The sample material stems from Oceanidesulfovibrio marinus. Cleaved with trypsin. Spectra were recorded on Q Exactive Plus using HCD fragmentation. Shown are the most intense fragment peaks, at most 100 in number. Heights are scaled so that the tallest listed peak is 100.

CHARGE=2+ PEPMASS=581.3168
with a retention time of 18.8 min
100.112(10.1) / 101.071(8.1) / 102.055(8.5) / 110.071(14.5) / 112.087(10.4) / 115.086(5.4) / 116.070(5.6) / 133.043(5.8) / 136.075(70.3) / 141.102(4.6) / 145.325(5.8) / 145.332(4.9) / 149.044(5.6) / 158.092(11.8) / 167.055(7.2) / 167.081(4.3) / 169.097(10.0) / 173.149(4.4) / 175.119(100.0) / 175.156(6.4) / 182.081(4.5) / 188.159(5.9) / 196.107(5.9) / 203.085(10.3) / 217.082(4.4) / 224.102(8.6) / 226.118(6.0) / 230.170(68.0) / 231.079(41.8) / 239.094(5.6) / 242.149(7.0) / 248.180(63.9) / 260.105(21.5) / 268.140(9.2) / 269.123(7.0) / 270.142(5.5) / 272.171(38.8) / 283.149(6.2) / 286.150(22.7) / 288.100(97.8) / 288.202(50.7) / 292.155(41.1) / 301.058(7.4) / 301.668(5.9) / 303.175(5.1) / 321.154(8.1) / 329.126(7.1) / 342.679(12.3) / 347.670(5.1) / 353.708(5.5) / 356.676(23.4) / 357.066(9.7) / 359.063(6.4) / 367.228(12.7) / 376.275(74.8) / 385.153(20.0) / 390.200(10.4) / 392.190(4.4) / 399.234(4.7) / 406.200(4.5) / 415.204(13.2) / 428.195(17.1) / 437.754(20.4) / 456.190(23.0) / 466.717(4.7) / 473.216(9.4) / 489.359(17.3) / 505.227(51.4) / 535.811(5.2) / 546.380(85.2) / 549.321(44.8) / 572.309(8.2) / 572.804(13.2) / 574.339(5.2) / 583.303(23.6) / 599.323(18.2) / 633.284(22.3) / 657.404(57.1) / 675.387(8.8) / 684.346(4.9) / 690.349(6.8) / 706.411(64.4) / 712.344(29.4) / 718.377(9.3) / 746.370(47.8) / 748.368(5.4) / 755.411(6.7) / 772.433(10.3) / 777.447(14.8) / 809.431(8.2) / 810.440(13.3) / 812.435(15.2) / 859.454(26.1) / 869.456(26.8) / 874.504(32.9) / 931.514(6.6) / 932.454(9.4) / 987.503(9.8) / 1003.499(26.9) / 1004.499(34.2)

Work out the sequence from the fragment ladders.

Charge 2+ and m/z 581.3168 put the neutral mass of the precursor at 1160.619 Da.

Start at 19.018 (water plus a proton) and follow the y series from the C-terminus:
y1 175.119: +156.101 = R
y2 303.175: +128.056 = Q
y? 657.404: +354.229 = a gap, not read here
y? 772.433: +115.029 = D
MH+ minus the last y ion: 389.19 = C(+57.02) with the terminal +229.16

From the N-terminus, the b series, with one proton (1.007) as its origin:
b1 390.200: +389.193 = C(+57.02) with the terminal +229.16
b2 505.227: +115.027 = D
b? 633.284: +128.057 = a mass that would fit Q, or A + G
b? 746.370: +113.086 = L/I
b? 859.454: +113.084 = L/I
b? 987.503: +128.049 = Q
Subtract the last b ion from the whole peptide (MH+, less water): 156.11 = R

These steps get as far as [+229.1629]-C[+57.0215]D<128.057>LLQR, leaving the gaps open. Any L could be I.

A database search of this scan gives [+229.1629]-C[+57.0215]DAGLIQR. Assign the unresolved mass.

- AG: calculated 128.059, observed 128.057
The peptide's calculated mass is 1160.617 Da.

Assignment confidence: very strong, 99%
Assigned peaks: Q immonium at 101.07, R-NH3 immonium at 112.09, C(cam) immonium at 133.04, y1-NH3 at 158.09, y1 at 175.12, intact tag at 230.17, int. AGL at 242.15, y2-NH3 at 286.15, y2 at 303.18, b1 at 390.20, y3-NH3 at 399.23, b2 at 505.23, prec-H2O^2+ at 572.31, prec-NH3^2+ at 572.80, b4 at 633.28, y6 at 657.40, a5 at 718.38, b5 at 746.37, y7-NH3 at 755.41, y7 at 772.43, b6 at 859.45, b7 at 987.50